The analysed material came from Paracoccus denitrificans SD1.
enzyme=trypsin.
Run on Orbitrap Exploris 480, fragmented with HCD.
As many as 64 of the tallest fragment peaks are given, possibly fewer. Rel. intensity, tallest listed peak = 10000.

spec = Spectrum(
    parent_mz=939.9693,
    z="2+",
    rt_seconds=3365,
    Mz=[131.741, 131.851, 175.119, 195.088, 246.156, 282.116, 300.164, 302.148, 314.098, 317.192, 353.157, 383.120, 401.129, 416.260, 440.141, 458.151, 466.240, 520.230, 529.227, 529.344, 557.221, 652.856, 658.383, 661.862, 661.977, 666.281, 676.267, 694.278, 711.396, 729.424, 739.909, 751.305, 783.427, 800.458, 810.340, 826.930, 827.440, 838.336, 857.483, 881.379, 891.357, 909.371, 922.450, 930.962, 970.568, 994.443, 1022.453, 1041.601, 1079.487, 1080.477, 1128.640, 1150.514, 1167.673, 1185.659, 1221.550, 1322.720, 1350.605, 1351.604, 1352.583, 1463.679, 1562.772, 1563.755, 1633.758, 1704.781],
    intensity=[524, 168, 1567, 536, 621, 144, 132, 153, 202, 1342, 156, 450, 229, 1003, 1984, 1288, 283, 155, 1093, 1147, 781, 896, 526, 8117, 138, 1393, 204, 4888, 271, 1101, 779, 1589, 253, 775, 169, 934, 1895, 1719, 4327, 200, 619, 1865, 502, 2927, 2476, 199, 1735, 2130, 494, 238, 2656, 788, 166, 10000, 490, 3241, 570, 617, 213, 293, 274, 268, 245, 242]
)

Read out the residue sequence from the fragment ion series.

Taking the precursor at m/z 939.9693 with its charge of 2+, we get a neutral mass of 1877.924 Da.

From the C-terminus, the y series, with water plus one proton (19.018) as its origin:
y1 175.119: +156.101 = R
y2 246.156: +71.037 = A
y3 317.192: +71.036 = A
y4 416.260: +99.068 = V
y5 529.344: +113.084 = L/I
y6 658.383: +129.039 = E
y7 729.424: +71.041 = A
y8 800.458: +71.034 = A
y9 857.483: +57.025 = G
y10 970.568: +113.085 = L/I
y11 1041.601: +71.033 = A
y12 1128.640: +87.039 = S
y13 1185.659: +57.019 = G
y14 1322.720: +137.061 = H
Last y ion to MH+: 556.21 = an unread stretch

b series read N-terminus first; origin at a proton (1.007):
b(n) 314.098: +313.091 = an unread stretch
b(n) 401.129: +87.031 = S
b(n) 458.151: +57.022 = G
b(n) 557.221: +99.070 = V
b(n) 694.278: +137.057 = H
b(n) 751.305: +57.027 = G
b(n) 838.336: +87.031 = S
b(n) 909.371: +71.035 = A
b(n) 1022.453: +113.082 = L/I
b(n) 1079.487: +57.034 = G
b(n) 1150.514: +71.027 = A
b(n) 1221.550: +71.036 = A
b(n) 1350.605: +129.055 = E
b(n) 1463.679: +113.074 = L/I

Sequence with mass gaps: <313.091>SGVHGSALGAAELVAAR. Mass does not tell L from I, so L stands for either.

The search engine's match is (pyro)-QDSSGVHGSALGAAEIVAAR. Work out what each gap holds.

The gap of 313.091 is (pyro)-QDS, calculated 313.091.
The whole peptide comes to 1877.923 Da, against 1877.924 measured.

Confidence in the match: near certain, 99%
Ion assignments: y1 175.119, HG internal 195.088, y2 246.156, y3-NH3 300.164, b3 314.098, y3 317.192, HGSA internal 353.157, b4-H2O 383.120, b4 401.129, y4 416.260, b5-H2O 440.141, b5 458.151, a6 529.227, y5 529.344, b6 557.221, y14-H2O++ 652.856, y6 658.383, y14++ 661.862, a7 666.281, b7-H2O 676.267, b7 694.278, y15++ 711.396, y7 729.424, y16++ 739.909, b8 751.305, y17++ 783.427, y8 800.458, a9 810.340, y18++ 826.930, b9 838.336, y9 857.483, a10 881.379, b10-H2O 891.357, b10 909.371, prec-H2O++ 930.962, y10 970.568, b11 1022.453, y11 1041.601, b12 1079.487, y12 1128.640, b13 1150.514, y13 1185.659, b14 1221.550, y14 1322.720, b15 1350.605, b15 M+1 1351.604, b16 1463.679